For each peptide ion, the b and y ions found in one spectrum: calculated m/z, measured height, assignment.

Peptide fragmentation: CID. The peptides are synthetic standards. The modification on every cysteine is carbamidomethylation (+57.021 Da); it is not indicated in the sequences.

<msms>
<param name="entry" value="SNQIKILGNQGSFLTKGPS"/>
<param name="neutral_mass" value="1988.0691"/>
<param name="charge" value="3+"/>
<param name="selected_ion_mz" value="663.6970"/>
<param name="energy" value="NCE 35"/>
<peak_mz>202.08 203.10 245.14 260.12 301.68 330.14 342.71 375.21 388.22 399.25 418.73 427.76 443.22 447.24 484.78 489.27 511.27 548.81 568.29 571.32 577.32 596.80 602.35 620.84 653.34 684.40 694.37 709.89 749.42 750.91 773.93 797.49 801.44 830.48 836.45 854.51 865.48 893.47 894.50 942.52 951.53 968.55 1021.53 1096.61 1153.63 1192.60 1240.66</peak_mz>
<rel>1 13 2 9 2 9 2 8 15 2 2 2 11 5 9 45 10 37 8 9 22 50 57 27 19 8 23 5 44 34 23 56 24 32 22 10 52 100 92 11 4 21 2 4 2 3 2</rel>
<annotation>"b2" "y2" "y5++" "y3" "y6++" "b3" "b6++" "y7++" "y4" "b7++" "y8++" "b8++" "b4" "y9++" "b9++" "y5" "y10++" "b10++" "y11++" "b5" "b11++" "y12++" "y6" "b12++" "y13++" "b6" "b13++" "y14++" "y7" "b14++" "y15++" "b7" "b15++" "y16++" "y8" "b8" "b16++" "y9" "y17++" "b18++" "y18++" "b9" "y10" "b10" "b11" "y12" "b12"</annotation>
</msms>

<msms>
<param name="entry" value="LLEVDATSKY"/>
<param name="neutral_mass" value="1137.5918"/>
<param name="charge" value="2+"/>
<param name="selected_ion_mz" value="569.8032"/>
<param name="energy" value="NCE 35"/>
<peak_mz>182.08 227.18 310.18 342.66 356.22 397.21 455.29 456.72 479.27 498.26 513.26 641.35 684.32 742.40 783.39 829.43 912.43 957.53 1025.52</peak_mz>
<rel>22 36 5 2 21 10 16 5 31 10 3 14 32 12 36 18 100 80 5</rel>
<annotation>"y1" "b2" "y2" "y6++" "b3" "y3" "b4" "y8++" "b9++" "y4" "y9++" "b6" "y6" "b7" "y7" "b8" "y8" "b9" "y9"</annotation>
</msms>

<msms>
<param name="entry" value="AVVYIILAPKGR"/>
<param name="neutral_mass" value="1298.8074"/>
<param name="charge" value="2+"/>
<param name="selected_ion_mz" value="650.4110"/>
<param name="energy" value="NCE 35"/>
<peak_mz>232.14 270.18 321.21 377.75 433.24 434.29 457.29 515.82 528.33 534.84 546.33 563.36 565.36 614.89 641.41 659.41 754.49 772.50 843.53 867.58 1030.64 1068.68 1125.70 1129.71</peak_mz>
<rel>1 9 1 3 20 12 70 36 89 3 31 2 42 7 100 21 76 18 14 33 17 1 1 5</rel>
<annotation>"y2" "b3" "y6++" "y7++" "b4" "y8++" "y4" "y9++" "y5" "b10++" "b5" "b11++" "y10++" "y11++" "y6" "b6" "y7" "b7" "b8" "y8" "y9" "b10" "b11" "y10"</annotation>
</msms>

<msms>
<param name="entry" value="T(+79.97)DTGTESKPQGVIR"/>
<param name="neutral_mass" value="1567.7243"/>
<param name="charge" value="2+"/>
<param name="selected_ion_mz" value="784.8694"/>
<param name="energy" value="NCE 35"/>
<peak_mz>288.20 297.05 387.27 398.10 442.77 444.29 450.67 455.12 499.20 507.29 556.17 557.81 563.23 572.35 586.33 591.74 636.85 641.27 669.40 694.36 697.81 797.50 884.53 900.33 997.39 1013.57 1114.62 1182.47 1281.54 1394.62</peak_mz>
<rel>4 1 2 1 1 5 2 2 1 2 1 6 1 1 9 2 100 2 51 3 3 7 24 3 1 5 2 1 2 2</rel>
<annotation>"y2" "b2" "y3" "b3" "y8++" "y4" "b8++" "b4" "b9++" "y9++" "b5" "y10++" "b10++" "y5" "y11++" "b11++" "y12++" "b12++" "y6" "y13++" "b13++" "y7" "y8" "b8" "b9" "y9" "y10" "b11" "b12" "b13"</annotation>
</msms>

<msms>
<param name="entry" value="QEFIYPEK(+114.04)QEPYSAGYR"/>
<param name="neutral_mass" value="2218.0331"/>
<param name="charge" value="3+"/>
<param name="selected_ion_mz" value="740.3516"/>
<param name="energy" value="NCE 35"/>
<peak_mz>233.62 258.11 277.14 338.18 358.67 395.20 405.18 407.20 466.24 471.72 518.26 535.75 553.27 575.28 639.31 656.82 681.32 703.83 716.34 721.34 752.36 769.87 778.38 813.39 833.89 851.40 877.41 907.42 941.44 942.43 981.47 1022.97 1045.99 1070.49 1149.56 1406.66</peak_mz>
<rel>2 6 3 1 2 8 4 22 6 1 6 5 11 3 4 18 14 12 8 21 2 100 2 80 4 78 2 12 1 16 21 2 3 7 2 1</rel>
<annotation>"y4++" "b2" "y5++" "y2" "y6++" "y3" "b3" "y7++" "y4" "y8++" "b4" "y9++" "y5" "b8++" "b9++" "y10++" "b5" "b10++" "y6" "y11++" "b11++" "y12++" "b6" "y7" "b12++" "y13++" "b13++" "b7" "b15++" "y8" "y15++" "b16++" "y16++" "y9" "b8" "b10"</annotation>
</msms>

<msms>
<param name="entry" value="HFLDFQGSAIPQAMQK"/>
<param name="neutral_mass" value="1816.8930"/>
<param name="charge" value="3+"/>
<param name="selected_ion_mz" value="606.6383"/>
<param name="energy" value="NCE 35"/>
<peak_mz>351.68 406.21 408.23 423.20 466.72 477.25 487.26 502.24 515.77 558.78 579.80 660.31 671.33 702.36 706.85 772.37 788.37 815.44 836.40 845.39 886.48 1003.46 1116.55</peak_mz>
<rel>18 2 6 2 4 2 1 28 2 91 1 1 1 100 4 5 4 9 9 1 2 25 7</rel>
<annotation>"y6++" "y3" "y7++" "b7++" "b8++" "y4" "y9++" "b9++" "y10++" "b10++" "y11++" "b5" "b12++" "y6" "b13++" "b14++" "b6" "y7" "b15++" "b7" "y8" "b9" "b10"</annotation>
</msms>